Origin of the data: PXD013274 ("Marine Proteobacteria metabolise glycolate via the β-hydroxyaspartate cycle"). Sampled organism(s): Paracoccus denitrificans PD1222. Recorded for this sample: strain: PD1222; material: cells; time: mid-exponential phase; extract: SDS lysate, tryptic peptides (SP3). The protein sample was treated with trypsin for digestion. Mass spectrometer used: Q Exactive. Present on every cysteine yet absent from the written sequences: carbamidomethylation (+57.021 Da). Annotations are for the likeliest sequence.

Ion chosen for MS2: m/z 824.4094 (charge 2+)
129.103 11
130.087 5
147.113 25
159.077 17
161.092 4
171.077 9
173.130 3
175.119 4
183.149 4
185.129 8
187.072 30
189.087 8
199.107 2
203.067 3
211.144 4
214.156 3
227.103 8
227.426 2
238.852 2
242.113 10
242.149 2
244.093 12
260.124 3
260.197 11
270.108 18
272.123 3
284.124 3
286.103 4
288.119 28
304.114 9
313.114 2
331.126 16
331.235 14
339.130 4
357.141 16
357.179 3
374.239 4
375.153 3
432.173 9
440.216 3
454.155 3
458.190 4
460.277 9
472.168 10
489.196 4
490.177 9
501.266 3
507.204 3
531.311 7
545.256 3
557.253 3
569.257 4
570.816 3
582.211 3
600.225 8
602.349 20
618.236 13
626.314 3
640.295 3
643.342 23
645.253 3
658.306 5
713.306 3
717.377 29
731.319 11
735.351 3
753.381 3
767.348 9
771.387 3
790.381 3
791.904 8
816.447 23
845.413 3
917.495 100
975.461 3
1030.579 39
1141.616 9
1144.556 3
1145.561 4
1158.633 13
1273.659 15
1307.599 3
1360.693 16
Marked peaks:
147.113 → y1 +K
260.197 → y2 +I
331.235 → y3 +A
460.277 → y4 +E
531.311 → y5 +A
602.349 → y6 +A
717.377 → y7 +D
816.447 → y8 +V
917.495 → y9 +T
1030.579 → y10 +I
1158.633 → y11 +Q
1273.659 → y12 +D
1360.693 → y13 +S
187.072 → b2 +DA
288.119 → b3 +T
375.153 → b4 +S
490.177 → b5 +D
618.236 → b6 +Q
731.319 → b7 +I
129.103 → y1-H2O
130.087 → y1-NH3
1141.616 → y11-NH3
570.816 → y11-H2O 2+
270.108 → b3-H2O
357.141 → b4-H2O
472.168 → b5-H2O
600.225 → b6-H2O
713.306 → b7-H2O
159.077 → a2
260.124 → a3
161.092 → int(TS-CO)
171.077 → int(TS-H2O)
185.129 → int(AI)
189.087 → int(TS)
203.067 → int(SD)
214.156 → int(QI-CO)
242.149 → int(QI)
244.093 → int(DQ)
272.123 → int(AAE)
286.103 → int(TSD-H2O)
304.114 → int(TSD)
313.114 → int(SDQ-H2O)
331.126 → int(SDQ)
357.179 → int(DQI)
432.173 → int(TSDQ)
Candidates, best first:
#1 DATSDQITVDAAEAIK	99%
Chemical formula: C68H114N18O29
Explained intensity: 79%
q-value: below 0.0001
Source protein: Isocitrate dehydrogenase [NADP] (Pden_2961, A1B6A1)
Taxon: Paracoccus denitrificans
Measured neutral mass: 1646.804 Da
Order taken from the database: D1-A2
Probable second peptide in the scan: LPEGTEMVM[Oxidation]PGDNLK, charge 2, m/z 823.89; its peaks: b2 211.144, y3 374.239, y6 643.342, y7 790.381, y12 1307.599